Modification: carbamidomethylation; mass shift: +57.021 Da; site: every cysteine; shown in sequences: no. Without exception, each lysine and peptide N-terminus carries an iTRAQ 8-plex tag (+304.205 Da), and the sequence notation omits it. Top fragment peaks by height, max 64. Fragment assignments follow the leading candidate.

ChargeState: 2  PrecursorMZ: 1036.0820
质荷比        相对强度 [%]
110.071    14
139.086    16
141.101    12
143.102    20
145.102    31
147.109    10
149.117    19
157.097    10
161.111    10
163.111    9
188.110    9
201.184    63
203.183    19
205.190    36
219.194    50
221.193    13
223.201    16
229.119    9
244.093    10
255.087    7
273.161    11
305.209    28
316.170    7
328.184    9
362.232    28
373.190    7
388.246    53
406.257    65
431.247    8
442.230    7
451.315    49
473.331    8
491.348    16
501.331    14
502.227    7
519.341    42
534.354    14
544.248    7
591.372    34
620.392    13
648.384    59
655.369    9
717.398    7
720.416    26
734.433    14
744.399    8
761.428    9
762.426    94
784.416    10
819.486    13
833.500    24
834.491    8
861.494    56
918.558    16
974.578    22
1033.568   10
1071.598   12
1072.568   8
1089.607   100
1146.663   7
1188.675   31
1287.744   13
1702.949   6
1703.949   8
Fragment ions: 451.32 y(1), 655.37 y(3), 784.42 y(4), 406.26 b(1), 519.34 b(2), 648.38 b(3), 762.43 b(4), 861.49 b(5), 974.58 b(6), 1089.61 b(7), 1188.68 b(8), 1287.74 b(9), 534.35 y(2)-CH4SO, 591.37 y(3)-CH4SO, 720.42 y(4)-CH4SO, 819.49 y(5)-CH4SO, 918.56 y(6)-CH4SO, 1146.66 y(8)-CH4SO, 501.33 b(2)-H2O, 1071.60 b(7)-H2O, 1072.57 b(7)-NH3, 491.35 a(2), 620.39 a(3), 734.43 a(4), 833.50 a(5), 229.12 internal LD, 244.09 internal EN, 328.18 internal VLD, 442.23 internal NVLD, 305.21 intact tag
Possible peptides:
1. TLENVLDVVEGM(ox)K | 99%
Modifications: oxidation on M12
Formula: C76[13C]14H155N21[15N]2O29S
Monoisotopic mass: 2070.1492 Da
Matched intensity: 60%
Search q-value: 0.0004
Protein match: Mitochondria-targeted chaperonin (CPN60_1, B7FQ72)
Taxon: Phaeodactylum tricornutum
Residues whose order the peaks leave open: G11-M12

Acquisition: The sample derives from Phaeodactylum tricornutum. The sample: material: cells. Proteolytic enzyme: trypsin. Measured on LTQ Orbitrap Velos.